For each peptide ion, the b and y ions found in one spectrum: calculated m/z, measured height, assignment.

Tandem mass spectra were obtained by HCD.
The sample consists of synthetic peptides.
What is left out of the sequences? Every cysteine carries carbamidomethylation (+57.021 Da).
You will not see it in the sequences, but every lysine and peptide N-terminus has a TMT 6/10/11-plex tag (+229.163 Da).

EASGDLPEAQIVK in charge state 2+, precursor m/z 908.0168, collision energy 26
BEGIN PEAKS
359.213	17 (b1),
376.276	45 (y1),
430.250	14 (b2),
475.344	24 (y2),
507.313	2 (y7++),
517.282	11 (b3),
574.303	4 (b4),
588.428	14 (y3),
689.330	100 (b5),
716.487	9 (y4),
728.914	1 (y12++),
787.524	16 (y5),
802.414	61 (b6),
916.567	4 (y6),
1013.619	55 (y7),
1028.510	15 (b8),
1099.547	8 (b9),
1126.703	58 (y8),
1227.605	12 (b10),
1241.730	3 (y9),
1298.752	6 (y10),
1340.690	14 (b11),
1385.784	9 (y11),
1439.758	17 (b12),
1456.821	10 (y12)
END PEAKS

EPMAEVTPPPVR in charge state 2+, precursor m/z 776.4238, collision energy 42
BEGIN PEAKS
175.119	51 (y1),
359.213	100 (b1),
371.240	8 (y3),
456.266	11 (b2),
468.293	17 (y4),
565.346	66 (y5),
587.306	19 (b3),
658.343	19 (b4),
666.393	11 (y6),
765.462	17 (y7),
787.386	48 (b5),
886.454	14 (b6),
894.504	7 (y8),
965.541	9 (y9),
987.502	8 (b7),
1096.582	4 (y10),
1193.635	38 (y11),
1377.729	1 (b11)
END PEAKS

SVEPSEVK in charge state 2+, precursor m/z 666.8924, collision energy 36
BEGIN PEAKS
317.202	40 (b1),
376.276	45 (y1),
416.271	24 (b2),
475.344	27 (y2),
545.313	74 (b3),
788.472	100 (y5),
858.441	11 (b6),
917.514	12 (y6),
957.509	11 (b7),
1016.583	12 (y7)
END PEAKS

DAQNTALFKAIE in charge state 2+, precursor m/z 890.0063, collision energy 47
BEGIN PEAKS
345.197	100 (b1),
416.234	38 (b2),
544.293	48 (b3),
658.336	57 (b4),
689.440	21 (y4),
724.419	4 (b9++),
759.383	53 (b5),
830.421	61 (b6),
836.508	9 (y5),
943.505	32 (b7),
949.592	3 (y6),
1090.573	12 (b8)
END PEAKS

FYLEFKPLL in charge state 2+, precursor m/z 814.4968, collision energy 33
BEGIN PEAKS
245.186	2 (y2),
342.239	9 (y3),
377.239	32 (b1),
540.302	20 (b2),
643.881	100 (b6++),
653.386	14 (b3),
692.407	10 (b7++),
748.950	48 (b8++),
782.429	26 (b4),
846.565	15 (y5),
929.497	12 (b5),
975.608	11 (y6),
1088.692	13 (y7),
1251.755	16 (y8),
1286.755	5 (b6)
END PEAKS

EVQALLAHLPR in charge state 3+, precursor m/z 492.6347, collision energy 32
BEGIN PEAKS
175.119	5 (y1),
261.661	33 (y4++),
272.172	21 (y2),
297.180	20 (y5++),
353.722	12 (y6++),
359.213	5 (b1),
385.256	23 (y3),
410.264	5 (y7++),
445.782	2 (y8++),
458.281	16 (b2),
522.315	53 (y4),
546.324	5 (b8++),
586.340	36 (b3),
593.352	73 (y5),
602.866	2 (b9++),
657.377	100 (b4),
706.436	54 (y6),
770.461	62 (b5),
819.520	10 (y7),
883.545	13 (b6),
890.557	6 (y8),
954.582	14 (b7)
END PEAKS

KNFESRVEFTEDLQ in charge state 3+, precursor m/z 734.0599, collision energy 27
BEGIN PEAKS
147.076	100 (y1),
260.160	25 (y2),
294.218	3 (b1++),
351.239	3 (b2++),
375.187	5 (y3),
489.295	12 (b4++),
610.861	3 (b6++),
660.395	3 (b7++),
724.917	12 (b8++),
798.451	5 (b9++),
848.975	5 (b10++),
913.496	12 (b11++),
971.010	88 (b12++),
1027.552	55 (b13++)
END PEAKS